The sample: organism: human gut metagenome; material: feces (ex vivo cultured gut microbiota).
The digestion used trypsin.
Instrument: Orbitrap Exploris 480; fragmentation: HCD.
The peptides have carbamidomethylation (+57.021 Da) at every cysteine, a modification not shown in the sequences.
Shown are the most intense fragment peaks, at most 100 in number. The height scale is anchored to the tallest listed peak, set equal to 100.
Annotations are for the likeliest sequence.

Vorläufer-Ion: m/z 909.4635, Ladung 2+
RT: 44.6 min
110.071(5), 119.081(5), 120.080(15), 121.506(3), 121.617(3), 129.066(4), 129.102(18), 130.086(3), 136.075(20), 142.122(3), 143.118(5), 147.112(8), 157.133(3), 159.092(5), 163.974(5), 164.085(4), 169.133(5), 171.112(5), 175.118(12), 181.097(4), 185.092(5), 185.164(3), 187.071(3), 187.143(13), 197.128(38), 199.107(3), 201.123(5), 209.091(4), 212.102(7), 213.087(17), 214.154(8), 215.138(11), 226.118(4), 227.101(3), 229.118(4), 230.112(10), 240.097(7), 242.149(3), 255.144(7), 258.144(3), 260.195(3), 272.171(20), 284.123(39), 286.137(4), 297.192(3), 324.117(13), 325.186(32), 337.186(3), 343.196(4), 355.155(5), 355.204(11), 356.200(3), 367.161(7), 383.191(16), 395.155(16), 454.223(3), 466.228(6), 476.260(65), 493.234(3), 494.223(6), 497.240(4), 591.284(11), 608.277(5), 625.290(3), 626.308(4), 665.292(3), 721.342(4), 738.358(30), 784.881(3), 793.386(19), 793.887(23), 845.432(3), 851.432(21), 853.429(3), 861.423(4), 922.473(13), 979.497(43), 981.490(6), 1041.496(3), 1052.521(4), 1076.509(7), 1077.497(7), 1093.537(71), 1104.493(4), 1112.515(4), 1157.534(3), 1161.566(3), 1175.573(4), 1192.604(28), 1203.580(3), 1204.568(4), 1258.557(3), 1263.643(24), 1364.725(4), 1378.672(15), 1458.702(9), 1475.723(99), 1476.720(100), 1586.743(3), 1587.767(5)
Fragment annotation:
175.118  y1
272.171  y2
476.260  y4
591.284  y5
738.358  y6
851.432  y7
922.473  y8
979.497  y9
1093.537  y10
1192.604  y11
1263.643  y12
1378.672  y13
1475.723  y14
215.138  b2
343.196  b3
626.308  b6
255.144  y2-NH3
1076.509  y10-NH3
1175.573  y11-NH3
1458.702  y14-NH3
1586.743  y15-NH3
793.386  y15-H2O++
793.887  y15-NH3++
197.128  b2-H2O
325.186  b3-H2O
187.143  a2
129.066  internal GA
143.118  internal AV-CO
171.112  internal AV
185.092  internal PD-CO
187.071  internal DA
212.102  internal TQ-H2O
213.087  internal PD
226.118  internal QP
230.112  internal TQ
242.149  internal GAL
284.123  internal PDA
286.137  internal DAV
383.191  internal PDAV
120.080  Imm-F
1476.720  y14 isotope
Suggested sequence: LTQPDAVNGALFDGFPR
Probability: 0.99
Other contenders: none in contention
Modified residues: none
Theoretical neutral mass: 1816.9108 Da
Precursor mass error: +0.9 ppm
Matched intensity: 74%
Measured neutral mass: 1816.912 Da